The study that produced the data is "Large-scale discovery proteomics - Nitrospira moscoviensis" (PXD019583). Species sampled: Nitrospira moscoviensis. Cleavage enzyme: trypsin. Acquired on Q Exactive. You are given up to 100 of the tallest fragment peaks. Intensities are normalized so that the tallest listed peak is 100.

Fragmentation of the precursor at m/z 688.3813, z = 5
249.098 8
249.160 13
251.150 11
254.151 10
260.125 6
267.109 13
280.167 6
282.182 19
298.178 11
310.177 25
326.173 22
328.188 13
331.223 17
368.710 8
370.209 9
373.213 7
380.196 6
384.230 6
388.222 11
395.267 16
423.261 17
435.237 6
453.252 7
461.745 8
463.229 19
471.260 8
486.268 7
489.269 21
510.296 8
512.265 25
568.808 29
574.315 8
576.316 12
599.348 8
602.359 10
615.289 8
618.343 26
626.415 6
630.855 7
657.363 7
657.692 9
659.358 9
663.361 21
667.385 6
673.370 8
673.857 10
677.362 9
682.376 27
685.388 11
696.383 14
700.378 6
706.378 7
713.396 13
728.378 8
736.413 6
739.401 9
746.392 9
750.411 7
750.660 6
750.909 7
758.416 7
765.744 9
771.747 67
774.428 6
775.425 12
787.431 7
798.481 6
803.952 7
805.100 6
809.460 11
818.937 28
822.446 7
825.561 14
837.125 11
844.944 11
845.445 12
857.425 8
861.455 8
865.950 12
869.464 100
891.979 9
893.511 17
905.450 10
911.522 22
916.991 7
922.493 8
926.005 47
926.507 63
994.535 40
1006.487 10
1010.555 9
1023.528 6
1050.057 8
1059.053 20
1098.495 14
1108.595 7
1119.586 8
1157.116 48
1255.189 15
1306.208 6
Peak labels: {"EH-H2O internal": 249.098, "HL internal": 251.150, "SAT internal": 260.125, "EH internal": 267.109, "TPV-H2O internal": 280.167, "TPV internal": 298.178, "b3-H2O": 310.177, "PVE internal": 326.173, "b3": 328.188, "y2": 331.223, "y5^2": 368.710, "EHL internal": 380.196, "SATK internal": 388.222, "b4-H2O": 423.261, "y7^2": 461.745, "PVEH internal": 463.229, "b5-H2O": 510.296, "y8^2": 512.265, "y9^2": 568.808, "PVEHL internal": 576.316, "b6": 599.348, "y10^2": 618.343, "b19^3": 659.358, "y17^3": 663.361, "y11-H2O^2": 673.370, "y11-NH3^2": 673.857, "PVEHLT internal": 677.362, "y11^2": 682.376, "b7": 700.378, "y18^3": 706.378, "y5": 736.413, "y19^3": 739.401, "y20^3": 771.747, "y13^2": 775.425, "y14^2": 818.937, "y22^3": 837.125, "y15^2": 869.464, "y7-NH3": 905.450, "b9-H2O": 911.522, "y16-H2O^2": 916.991, "y16^2": 926.005, "y16^2 13C": 926.507, "y17^2": 994.535, "y8-NH3": 1006.487, "y8": 1023.528, "y18-H2O^2": 1050.057, "y18^2": 1059.053, "y19^2": 1108.595, "y9-NH3": 1119.586, "y20^2": 1157.116, "y22^2": 1255.189}
Putative peptide: EVVISATKTPVPVEHLTSSVQVITGEYIERR (firm, 99%)
Mods: none
Elemental formula: C152H253N41O49
Calculated mass: 3436.8566 Da
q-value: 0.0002
Source protein: Putative Vitamin B12 transporter BtuB (NITMOv2_1830, A0A0K2GBC1)
Location: 43-73
Taxon: Nitrospira moscoviensis
Measured neutral mass: 3436.870 Da